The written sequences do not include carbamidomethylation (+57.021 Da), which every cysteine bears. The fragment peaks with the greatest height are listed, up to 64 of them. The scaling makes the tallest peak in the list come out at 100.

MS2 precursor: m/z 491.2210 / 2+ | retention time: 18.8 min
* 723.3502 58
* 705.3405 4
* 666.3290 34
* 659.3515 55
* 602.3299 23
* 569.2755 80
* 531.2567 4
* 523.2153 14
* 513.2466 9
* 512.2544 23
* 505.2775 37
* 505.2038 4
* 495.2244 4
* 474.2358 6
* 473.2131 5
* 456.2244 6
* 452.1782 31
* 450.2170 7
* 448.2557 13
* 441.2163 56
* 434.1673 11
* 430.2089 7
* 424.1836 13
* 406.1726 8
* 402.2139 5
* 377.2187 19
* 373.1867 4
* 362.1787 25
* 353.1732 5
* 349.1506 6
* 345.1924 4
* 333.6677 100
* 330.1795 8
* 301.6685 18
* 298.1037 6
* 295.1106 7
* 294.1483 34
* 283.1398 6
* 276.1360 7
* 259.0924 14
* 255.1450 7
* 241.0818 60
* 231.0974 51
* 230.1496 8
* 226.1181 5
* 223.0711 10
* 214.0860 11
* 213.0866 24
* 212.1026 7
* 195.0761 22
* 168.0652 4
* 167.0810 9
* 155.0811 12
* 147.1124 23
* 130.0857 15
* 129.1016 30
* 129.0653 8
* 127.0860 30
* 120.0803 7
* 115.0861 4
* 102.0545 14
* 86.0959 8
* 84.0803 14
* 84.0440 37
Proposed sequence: EEGPGAFM[Oxidation]K - 99%
Modifications: oxidation on M8; Mass error: +0.1 ppm; Share of listed intensity explained: 83%; Bonds covered: 7 of 8; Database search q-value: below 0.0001; Neutral mass: 980.427 Da
Peak assignments: y1 +K (147.1124), y2 +M[Oxidation] (294.1483), y3 +F (441.2163), y4 +A (512.2544), y5 +G (569.2755), y6 +P (666.3290), y6++ (333.6677), y7 +G (723.3502), y7++ (362.1787), b2 +EE (259.0924), y1-H2O (129.1016), y1-NH3 (130.0857), y2-CH4SO (230.1496), y2-H2O (276.1360), y3-CH4SO (377.2187), y4-CH4SO (448.2557), y4-NH3 (495.2244), y5-CH4SO (505.2775), y6-CH4SO (602.3299), y6-CH4SO++ (301.6685), y7-CH4SO (659.3515), y7-CH4SO++ (330.1795), b2-H2O (241.0818), b3-H2O (298.1037), b5-H2O (452.1782), b6-H2O (523.2153), a1 (102.0545), a2 (231.0974), GP-CO internal (127.0860), GA internal (129.0653), GP internal (155.0811), GPG internal (212.1026), PGA internal (226.1181), GPGA internal (283.1398), FM[Oxidation] internal (295.1106), PGAF internal (373.1867), imm(E-H2O) (84.0440), imm(K-NH3) (84.0803), imm(F) (120.0803)

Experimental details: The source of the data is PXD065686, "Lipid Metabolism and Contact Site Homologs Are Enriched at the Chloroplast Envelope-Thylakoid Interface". Species: Lathyrus oleraceus. Sample conditions: material: chloroplast membrane fraction; extract: sucrose gradient membrane fraction, in-gel tryptic digest. Proteolysis was carried out with trypsin. The peptides were measured on Orbitrap Eclipse.